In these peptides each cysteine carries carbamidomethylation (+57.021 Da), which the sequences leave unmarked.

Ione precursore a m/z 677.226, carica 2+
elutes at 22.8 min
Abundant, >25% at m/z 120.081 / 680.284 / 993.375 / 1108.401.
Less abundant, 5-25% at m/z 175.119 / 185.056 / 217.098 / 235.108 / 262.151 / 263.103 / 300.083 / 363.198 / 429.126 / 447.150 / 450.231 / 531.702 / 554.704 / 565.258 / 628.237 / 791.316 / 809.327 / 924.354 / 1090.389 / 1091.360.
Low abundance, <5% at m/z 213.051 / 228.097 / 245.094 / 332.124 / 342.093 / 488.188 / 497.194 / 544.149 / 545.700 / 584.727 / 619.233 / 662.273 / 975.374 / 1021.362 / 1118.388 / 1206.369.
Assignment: FDS(+79.97)DEDDSTSR (confidence 99%)
Modified residues: phosphorylation on S3; Explained intensity: 85%; Cleavages seen: 10 of 10; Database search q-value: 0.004; Protein's organism: Homo sapiens
Annotated peaks: 120.081 (imm F), 175.119 (y1), 235.108 (a2), 245.094 (b2-H2O), 262.151 (y2), 263.103 (b2), 332.124 (b3-H3PO4), 363.198 (y3), 447.150 (b4-H3PO4), 450.231 (y4), 497.194 (y9-H3PO4^2), 554.704 (y10-H3PO4^2), 565.258 (y5), 628.237 (parent-H3PO4^2), 662.273 (y6-H2O), 680.284 (y6), 791.316 (y7-H2O), 809.327 (y7), 924.354 (y8), 993.375 (y9-H3PO4), 1091.360 (y9), 1108.401 (y10-H3PO4), 1206.369 (y10)

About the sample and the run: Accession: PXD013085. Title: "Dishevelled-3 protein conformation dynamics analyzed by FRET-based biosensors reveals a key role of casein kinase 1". Organism(s): Homo sapiens. Recorded for this sample: strain: HEK293; material: immunoprecipitated FLAG-DVL3 gel band from cells; genotype: FLAG-DVL3 overexpression; extract: TiO2 phosphopeptide enrichment; method: nanoLC-MS/MS DDA HCD, 65 min gradient. Protease: trypsin. The data were collected using HCD fragmentation.